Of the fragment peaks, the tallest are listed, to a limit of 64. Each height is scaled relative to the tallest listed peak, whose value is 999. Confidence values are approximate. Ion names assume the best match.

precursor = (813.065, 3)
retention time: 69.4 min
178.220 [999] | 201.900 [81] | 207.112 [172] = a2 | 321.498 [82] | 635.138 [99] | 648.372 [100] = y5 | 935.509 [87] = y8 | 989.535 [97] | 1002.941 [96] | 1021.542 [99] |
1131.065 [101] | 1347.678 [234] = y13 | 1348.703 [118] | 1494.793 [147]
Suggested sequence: AYYGNINFFGGPSNTSVK(gg)TSAK (55%)

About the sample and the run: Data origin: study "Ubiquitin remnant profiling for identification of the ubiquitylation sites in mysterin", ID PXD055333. The analysed material came from Homo sapiens. Conditions of this sample: strain: HEK293T; material: cells; genotype: mysterin ATPase mutant (K2426A/K2775A) overexpression; extract: K-ε-GG ubiquitin remnant peptide enrichment. Enzyme: trypsin. Setup: Orbitrap Fusion Lumos, HCD.